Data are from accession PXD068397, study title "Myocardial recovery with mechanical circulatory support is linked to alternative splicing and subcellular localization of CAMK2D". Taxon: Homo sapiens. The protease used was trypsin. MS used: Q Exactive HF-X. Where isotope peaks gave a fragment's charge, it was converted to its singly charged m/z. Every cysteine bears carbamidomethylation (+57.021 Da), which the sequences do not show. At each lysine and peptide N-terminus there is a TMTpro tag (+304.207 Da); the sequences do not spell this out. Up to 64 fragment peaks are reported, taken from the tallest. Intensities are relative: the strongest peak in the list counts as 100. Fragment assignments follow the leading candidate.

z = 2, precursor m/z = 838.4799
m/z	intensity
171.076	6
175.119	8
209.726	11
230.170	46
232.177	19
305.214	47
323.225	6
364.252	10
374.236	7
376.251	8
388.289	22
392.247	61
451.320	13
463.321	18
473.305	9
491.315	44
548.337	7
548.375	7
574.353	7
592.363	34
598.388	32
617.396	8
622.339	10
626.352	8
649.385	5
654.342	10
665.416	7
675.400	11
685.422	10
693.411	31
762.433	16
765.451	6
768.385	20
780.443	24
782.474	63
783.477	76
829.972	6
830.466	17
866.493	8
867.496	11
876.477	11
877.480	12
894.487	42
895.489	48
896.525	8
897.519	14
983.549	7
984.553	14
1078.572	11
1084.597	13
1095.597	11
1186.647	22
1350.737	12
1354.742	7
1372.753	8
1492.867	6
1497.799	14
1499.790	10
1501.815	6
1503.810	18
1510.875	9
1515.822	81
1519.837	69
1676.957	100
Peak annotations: {"y2": 598.388, "y3": 685.422, "y4": 782.474, "y5": 896.525, "y6": 983.549, "y7": 1084.597, "b1": 392.247, "b2": 491.315, "b3": 592.363, "b4": 693.411, "b5": 780.443, "b6": 894.487, "b8": 1078.572, "b9": 1510.875, "y4-NH3": 765.451, "b2-H2O": 473.305, "b3-H2O": 574.353, "b4-H2O": 675.400, "b5-H2O": 762.433, "b6-H2O": 876.477, "b9-H2O": 1492.867, "a1": 364.252, "a2": 463.321, "a4": 665.416, "a6": 866.493, "prec-NH3^2": 829.972, "int(PSK)": 617.396, "tag ion": 305.214, "b6-H2O iso1": 877.480}
Hits:
1) SVTTSNPSKF: firm, 99%
Molecular formula: C62[13C]14H124N14[15N]4O23
Precursor mass error: +0.9 ppm
Cleavages seen: 9 of 9
Protein match: Cysteine and glycine-rich protein 3 (CSRP3, P50461)
Protein positions: 101-110
Precursor neutral mass: 1674.945 Da
Specificity: one end was not made by the enzyme
Order not fixed by the main ion series: none